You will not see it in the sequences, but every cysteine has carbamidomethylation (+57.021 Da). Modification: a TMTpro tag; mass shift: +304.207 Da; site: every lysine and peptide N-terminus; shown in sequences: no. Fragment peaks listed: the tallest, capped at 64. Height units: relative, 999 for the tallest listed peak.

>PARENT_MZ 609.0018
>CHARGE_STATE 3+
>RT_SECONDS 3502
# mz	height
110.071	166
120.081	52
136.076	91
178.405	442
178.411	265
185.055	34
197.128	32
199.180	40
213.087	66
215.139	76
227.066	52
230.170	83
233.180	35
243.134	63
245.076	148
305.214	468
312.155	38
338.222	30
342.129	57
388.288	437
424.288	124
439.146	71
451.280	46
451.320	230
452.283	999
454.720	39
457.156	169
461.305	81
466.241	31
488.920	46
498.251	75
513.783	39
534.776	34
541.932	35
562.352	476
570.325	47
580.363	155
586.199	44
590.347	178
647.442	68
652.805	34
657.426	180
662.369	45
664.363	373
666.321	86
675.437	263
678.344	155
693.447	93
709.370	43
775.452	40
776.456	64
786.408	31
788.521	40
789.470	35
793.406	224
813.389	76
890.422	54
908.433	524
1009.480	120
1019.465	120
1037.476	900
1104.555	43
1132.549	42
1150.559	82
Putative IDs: {"FPDEDEILE[Dehydrated]K": "85%"}
Modifications: dehydration on E9; Formula: C71[13C]14H131N13[15N]4O26; Precursor mass error: +1.8 ppm; Intensity explained: 64%; Protein match: Eukaryotic translation initiation factor 2 subunit 2 (EIF2S2, P20042); Location: 133-142; Taxon: Homo sapiens
Fragment assignments:
* 120.081 = imm F
* 213.087 = internal-PD
* 215.139 = internal-EI-28
* 227.066 = internal-DE-18
* 243.134 = internal-EI
* 245.076 = internal-DE
* 305.214 = whole tag
* 338.222 = y_3^2
* 342.129 = internal-PDE
* 424.288 = a_1
* 451.320 = y_1
* 452.283 = b_1
* 457.156 = internal-PDED
* 562.352 = y_2
* 586.199 = internal-PDEDE
* 657.426 = y_3-18
* 664.363 = b_3
* 675.437 = y_3
* 788.521 = y_4
* 793.406 = b_4
* 890.422 = b_5-18
* 908.433 = b_5
* 1009.480 = a_6
* 1019.465 = b_6-18
* 1037.476 = b_6
* 1132.549 = b_7-18
* 1150.559 = b_7

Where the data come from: Sample source (organism): Homo sapiens. Protein cleavage by trypsin. For these measurements the instrument was Orbitrap Fusion Lumos and fragmentation was done by HCD.